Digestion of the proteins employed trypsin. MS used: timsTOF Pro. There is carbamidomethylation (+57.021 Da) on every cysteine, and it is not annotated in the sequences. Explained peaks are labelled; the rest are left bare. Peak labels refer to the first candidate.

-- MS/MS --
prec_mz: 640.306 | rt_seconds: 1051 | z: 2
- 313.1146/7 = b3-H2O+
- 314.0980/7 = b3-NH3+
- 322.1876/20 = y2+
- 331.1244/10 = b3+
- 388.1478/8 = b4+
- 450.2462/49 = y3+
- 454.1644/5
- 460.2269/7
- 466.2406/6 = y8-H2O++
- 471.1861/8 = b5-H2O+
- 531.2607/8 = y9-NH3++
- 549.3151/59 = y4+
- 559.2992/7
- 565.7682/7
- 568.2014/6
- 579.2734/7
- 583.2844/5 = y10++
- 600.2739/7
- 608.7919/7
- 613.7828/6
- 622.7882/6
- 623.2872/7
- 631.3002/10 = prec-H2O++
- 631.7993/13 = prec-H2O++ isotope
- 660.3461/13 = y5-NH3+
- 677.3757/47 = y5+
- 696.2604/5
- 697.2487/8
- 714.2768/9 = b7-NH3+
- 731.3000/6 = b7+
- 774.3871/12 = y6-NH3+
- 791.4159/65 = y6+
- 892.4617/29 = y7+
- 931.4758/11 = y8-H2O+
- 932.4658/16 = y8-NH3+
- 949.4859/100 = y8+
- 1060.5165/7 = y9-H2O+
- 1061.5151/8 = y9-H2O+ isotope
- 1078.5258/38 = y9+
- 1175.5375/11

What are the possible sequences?
#1 NSEGTNQVQFR, 0.99

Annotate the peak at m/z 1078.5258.
m/z 1078.5258 is assigned as y9+, that is, the last 9 residues (EGTNQVQFR), charge 1+.

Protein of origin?
non-specific serine/threonine protein kinase (BJG266_LOCUS27653, A0A815TFI9, Adineta steineri), residues 2442 to 2452 (other genes whose proteins hold it: 9).

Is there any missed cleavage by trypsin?
The peptide contains none.